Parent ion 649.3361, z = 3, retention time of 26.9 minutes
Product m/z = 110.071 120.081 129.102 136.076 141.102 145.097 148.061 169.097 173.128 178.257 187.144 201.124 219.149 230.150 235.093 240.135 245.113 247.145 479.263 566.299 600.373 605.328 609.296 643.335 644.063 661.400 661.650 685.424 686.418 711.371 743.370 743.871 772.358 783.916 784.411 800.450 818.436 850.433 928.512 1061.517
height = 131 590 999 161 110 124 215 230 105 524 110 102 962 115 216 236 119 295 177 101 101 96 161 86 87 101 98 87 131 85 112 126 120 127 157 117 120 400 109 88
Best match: FVTIKKDVDGAYM[+15.9949]TKVD [probable, 90%]
Molecular formula: C87H140N20O28S; Monoisotopic mass: 1944.9867 Da; Precursor error: -0.1 ppm; Bonds covered: 4 of 16; From protein: Keratin, type II cytoskeletal 1 (KRT1, P04264); Precursor neutral mass: 1944.986 Da; Peptide ends: one end was not made by the enzyme; Stretches of unproven order: F1-V2, T3-I4, K5-A11, M13-D17
Ions assigned: 609.296: y5+, 772.358: y6+, 743.370: y13++, 850.433: y15++, 247.145: b2+, 711.371: y13-CH4SO++, 818.436: y15-CH4SO++, 219.149: a2+, 643.335: p-H2O+++, 120.081: immonium F, 136.076: immonium Y, 743.871: y13++ isotope

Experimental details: The sample was taken from Homo sapiens. Proteins were subjected to digestion with Glu-C. The spectra come from Orbitrap Fusion Lumos, and fragmentation was by HCD.